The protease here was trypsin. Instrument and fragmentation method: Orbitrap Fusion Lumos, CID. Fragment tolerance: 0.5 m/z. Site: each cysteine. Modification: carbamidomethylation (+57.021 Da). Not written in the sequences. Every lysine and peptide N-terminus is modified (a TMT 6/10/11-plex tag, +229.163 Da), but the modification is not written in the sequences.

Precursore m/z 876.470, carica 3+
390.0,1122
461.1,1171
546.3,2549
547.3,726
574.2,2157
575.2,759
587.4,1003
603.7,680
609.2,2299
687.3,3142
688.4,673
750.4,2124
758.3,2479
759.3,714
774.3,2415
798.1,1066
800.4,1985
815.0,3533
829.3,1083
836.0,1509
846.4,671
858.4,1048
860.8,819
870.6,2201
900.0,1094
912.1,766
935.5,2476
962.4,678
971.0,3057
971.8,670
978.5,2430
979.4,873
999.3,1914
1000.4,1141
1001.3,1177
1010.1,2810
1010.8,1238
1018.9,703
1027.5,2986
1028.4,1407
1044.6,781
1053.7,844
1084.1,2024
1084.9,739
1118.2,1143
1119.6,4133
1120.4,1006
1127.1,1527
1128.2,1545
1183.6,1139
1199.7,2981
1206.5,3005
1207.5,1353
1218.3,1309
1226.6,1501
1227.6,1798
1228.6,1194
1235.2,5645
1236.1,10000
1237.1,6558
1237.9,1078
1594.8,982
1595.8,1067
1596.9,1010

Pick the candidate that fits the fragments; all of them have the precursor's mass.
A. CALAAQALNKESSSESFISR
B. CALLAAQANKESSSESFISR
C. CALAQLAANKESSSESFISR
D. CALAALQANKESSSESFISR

Select B (CALLAAQANKESSSESFISR).

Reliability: 99%
Assignments: 1119.6 = y19 2+ | 815.0 = b11 2+ | 687.3 = b4 | 971.0 = y16 2+ | 1027.5 = y17 2+ | 1010.1 = b15 2+ | 546.3 = a3 | 758.3 = b5 | 935.5 = y15 2+ | 609.2 = y5 | 870.6 = precursor-H2O 3+ | 574.2 = b3 | 750.4 = b10 2+ | 1084.1 = y18 2+ | 800.4 = y12 2+ | 999.3 = y9 | 1227.6 = b19 2+ | 1127.1 = b17 2+ | 836.0 = y13 2+ | 461.1 = b2 | 1000.4 = y9 13C | 1183.6 = b18 2+ | 390.0 = b1 | 900.0 = y14 2+ | 829.3 = b6 | 858.4 = b12 2+ | 1053.7 = b16 2+ | 1044.6 = b16-H2O 2+ | 575.2 = b3 13C | 759.3 = b5 13C | 688.4 = b4 13C